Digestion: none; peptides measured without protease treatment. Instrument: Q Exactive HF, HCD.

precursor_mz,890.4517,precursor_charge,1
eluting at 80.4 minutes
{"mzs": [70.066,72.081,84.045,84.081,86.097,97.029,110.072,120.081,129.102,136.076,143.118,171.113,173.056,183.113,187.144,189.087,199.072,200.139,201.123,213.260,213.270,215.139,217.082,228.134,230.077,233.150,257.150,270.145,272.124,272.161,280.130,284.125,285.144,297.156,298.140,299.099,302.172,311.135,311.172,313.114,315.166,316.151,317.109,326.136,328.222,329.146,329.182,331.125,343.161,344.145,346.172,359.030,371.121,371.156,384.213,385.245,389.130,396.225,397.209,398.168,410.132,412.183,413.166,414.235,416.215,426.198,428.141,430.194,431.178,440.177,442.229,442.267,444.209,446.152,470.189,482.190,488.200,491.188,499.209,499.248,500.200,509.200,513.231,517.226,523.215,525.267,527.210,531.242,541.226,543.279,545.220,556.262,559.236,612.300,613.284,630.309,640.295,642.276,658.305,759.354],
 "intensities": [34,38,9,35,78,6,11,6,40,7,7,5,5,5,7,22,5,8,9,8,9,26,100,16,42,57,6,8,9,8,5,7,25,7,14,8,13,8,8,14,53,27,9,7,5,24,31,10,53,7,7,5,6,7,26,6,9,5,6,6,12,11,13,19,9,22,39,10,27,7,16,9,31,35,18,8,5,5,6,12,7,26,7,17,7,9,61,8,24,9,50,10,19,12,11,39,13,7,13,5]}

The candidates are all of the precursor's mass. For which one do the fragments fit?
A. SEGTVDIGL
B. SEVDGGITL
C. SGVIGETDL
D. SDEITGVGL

Option: B; peptide: SEVDGGITL.

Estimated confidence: 0.98
Ions assigned: 72.081 is Imm-V, 84.045 is Imm-E-H2O, 86.097 is Imm-L/I, 189.087 is a2, 215.139 is y2-H2O, 217.082 is b2, 228.134 is internal-GGI, 230.077 is internal-DGG, 233.150 is y2, 272.124 is internal-VDG, 272.161 is internal-GIT, 316.151 is b3, 326.136 is internal-EVD-H2O, 328.222 is y3-H2O, 329.146 is internal-VDGG, 329.182 is internal-GGIT, 343.161 is internal-DGGI, 344.145 is internal-EVD, 385.245 is y4-H2O, 413.166 is b4-H2O, 431.178 is b4, 442.267 is y5-H2O, 470.189 is b5-H2O, 488.200 is b5, 517.226 is a6, 527.210 is b6-H2O, 545.220 is b6, 630.309 is a7, 640.295 is b7-H2O, 658.305 is b7, 759.354 is b8